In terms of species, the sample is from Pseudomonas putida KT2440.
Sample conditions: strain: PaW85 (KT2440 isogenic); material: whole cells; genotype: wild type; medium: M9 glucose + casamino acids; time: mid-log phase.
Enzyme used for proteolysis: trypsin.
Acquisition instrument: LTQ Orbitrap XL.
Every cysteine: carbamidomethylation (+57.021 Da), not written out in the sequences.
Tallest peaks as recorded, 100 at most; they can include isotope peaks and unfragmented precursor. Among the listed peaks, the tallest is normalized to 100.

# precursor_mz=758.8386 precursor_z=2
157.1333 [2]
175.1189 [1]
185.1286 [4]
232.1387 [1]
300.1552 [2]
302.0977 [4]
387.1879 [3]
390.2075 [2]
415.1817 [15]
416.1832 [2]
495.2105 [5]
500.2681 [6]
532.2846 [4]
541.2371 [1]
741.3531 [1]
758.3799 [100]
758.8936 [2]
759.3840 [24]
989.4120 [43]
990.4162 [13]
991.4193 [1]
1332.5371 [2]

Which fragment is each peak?
157.1333 = a2, 175.1189 = y1, 185.1286 = b2, 300.1552 = b3, 302.0977 = int(ADD), 387.1879 = a4, 390.2075 = y3, 415.1817 = b4, 416.1832 = b4 M+1, 495.2105 = y8^2, 989.4120 = y8, 990.4162 = y8 M+1, 991.4193 = y8 M+2, 1332.5371 = y11

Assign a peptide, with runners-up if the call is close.
IADDIPEEEDSQR - confident, 99%

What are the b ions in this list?
b2, b3 and b4.

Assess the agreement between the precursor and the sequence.
With a calculated m/z of 758.8417, the error comes to -4.1 ppm.

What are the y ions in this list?
y1, y3, y8 and y11.